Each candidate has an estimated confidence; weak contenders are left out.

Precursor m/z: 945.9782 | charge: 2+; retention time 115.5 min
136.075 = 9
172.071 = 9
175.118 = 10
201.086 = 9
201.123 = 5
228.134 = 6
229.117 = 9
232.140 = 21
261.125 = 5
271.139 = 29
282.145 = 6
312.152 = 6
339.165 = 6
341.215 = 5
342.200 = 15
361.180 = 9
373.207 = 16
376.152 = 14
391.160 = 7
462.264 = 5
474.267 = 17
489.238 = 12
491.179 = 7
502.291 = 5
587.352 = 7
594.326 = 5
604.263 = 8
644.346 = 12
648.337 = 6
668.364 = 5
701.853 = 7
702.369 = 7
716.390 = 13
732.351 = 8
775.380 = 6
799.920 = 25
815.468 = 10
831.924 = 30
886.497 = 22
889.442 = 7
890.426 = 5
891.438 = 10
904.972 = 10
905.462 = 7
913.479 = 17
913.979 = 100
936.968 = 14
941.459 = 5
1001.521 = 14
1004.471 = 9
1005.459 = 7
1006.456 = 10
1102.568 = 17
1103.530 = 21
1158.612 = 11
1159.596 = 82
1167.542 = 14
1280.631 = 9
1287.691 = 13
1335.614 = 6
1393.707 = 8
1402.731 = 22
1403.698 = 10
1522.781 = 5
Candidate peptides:
#1 IDLM[+15.9949]DKGTDAVEILEGR (very strong)
Modifications: oxidation on M4
Calculated monoisotopic mass: 1889.9404 Da
Matched intensity: 66%
Backbone bonds with an ion: 16 of 16
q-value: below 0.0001
Measured neutral mass: 1889.942 Da
Residues the ladder does not order: none
Annotation: 175.12 = y1, 232.14 = y2, 361.18 = y3, 474.27 = y4, 587.35 = y5, 716.39 = y6, 815.47 = y7, 886.50 = y8, 1001.52 = y9, 1102.57 = y10, 1159.60 = y11, 1287.69 = y12, 644.35 = y12(2+), 1402.73 = y13, 701.85 = y13(2+), 775.38 = y14(2+), 831.92 = y15(2+), 889.44 = y16(2+), 229.12 = b2, 342.20 = b3, 489.24 = b4, 604.26 = b5, 732.35 = b6, 890.43 = b8, 1005.46 = b9, 799.92 = y15-CH4SO(2+), 668.36 = b6-CH4SO, 941.46 = b9-CH4SO, 201.12 = a2, 913.98 = precursor-CH4SO(2+), 936.97 = precursor-H2O(2+), 261.13 = internal LM[+15.9949], 376.15 = internal DLM[+15.9949], 491.18 = internal DLM[+15.9949]D

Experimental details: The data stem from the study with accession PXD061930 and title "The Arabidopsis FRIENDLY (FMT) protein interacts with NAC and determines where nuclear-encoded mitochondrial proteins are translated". The sample comes from Arabidopsis thaliana. The sample: material: seedlings; time: 8 days growth, 6 h biotin labelling; medium: liquid medium; extract: streptavidin-purified biotinylated proteins, on-bead trypsin digest. Digested with trypsin. The experiment used Q Exactive Plus as its mass spectrometer.